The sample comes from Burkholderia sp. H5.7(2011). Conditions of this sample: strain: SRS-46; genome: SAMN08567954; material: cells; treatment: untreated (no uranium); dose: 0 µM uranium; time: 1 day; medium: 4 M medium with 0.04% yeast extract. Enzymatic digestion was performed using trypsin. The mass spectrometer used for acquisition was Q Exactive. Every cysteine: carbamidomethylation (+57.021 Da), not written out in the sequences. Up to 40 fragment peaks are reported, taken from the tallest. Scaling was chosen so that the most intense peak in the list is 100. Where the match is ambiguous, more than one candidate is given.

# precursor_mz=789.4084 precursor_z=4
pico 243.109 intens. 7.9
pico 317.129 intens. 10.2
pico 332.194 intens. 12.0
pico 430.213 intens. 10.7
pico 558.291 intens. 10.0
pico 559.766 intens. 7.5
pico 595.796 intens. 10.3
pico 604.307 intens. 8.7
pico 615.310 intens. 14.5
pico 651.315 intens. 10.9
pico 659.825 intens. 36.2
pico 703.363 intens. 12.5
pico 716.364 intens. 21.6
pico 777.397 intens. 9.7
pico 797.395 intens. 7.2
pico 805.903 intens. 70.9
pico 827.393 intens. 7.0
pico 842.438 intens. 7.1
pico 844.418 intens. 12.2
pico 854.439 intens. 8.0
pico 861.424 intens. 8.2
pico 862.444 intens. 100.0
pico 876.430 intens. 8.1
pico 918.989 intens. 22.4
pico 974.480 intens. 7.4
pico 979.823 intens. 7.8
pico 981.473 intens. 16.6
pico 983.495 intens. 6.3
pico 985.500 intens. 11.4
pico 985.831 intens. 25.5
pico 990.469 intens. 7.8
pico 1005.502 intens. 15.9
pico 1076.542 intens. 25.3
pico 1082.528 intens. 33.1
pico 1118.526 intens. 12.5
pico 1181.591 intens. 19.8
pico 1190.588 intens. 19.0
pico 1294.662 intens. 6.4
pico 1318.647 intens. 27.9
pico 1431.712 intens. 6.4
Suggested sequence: SIEQVREYANQILGMQLVTHQTGPEGQK (confident)
Molecular formula: C135H220N40O45S
Theoretical neutral mass: 3153.5877 Da
Intensity explained: 88%
Bonds covered: 18 of 27
Measured neutral mass: 3153.604 Da
Peak labels: int. NQ 243.109, int. GMQ 317.129, y3 332.194, int. LGMQ 430.213, y5 558.291, b10++ 595.796, y6 615.310, b11-NH3++ 651.315, b11++ 659.825, y13-NH3++ 703.363, y7 716.364, y14++ 777.397, y15-NH3++ 797.395, y15++ 805.903, y8-NH3 827.393, b7 842.438, y8 844.418, y16++ 862.444, y17++ 918.989, y9 981.473, y26+++ 985.500, y26+++ 13C 985.831, b8 1005.502, b9 1076.542, y10 1082.528, y11 1181.591, b10 1190.588, y12 1294.662, b11 1318.647, b12 1431.712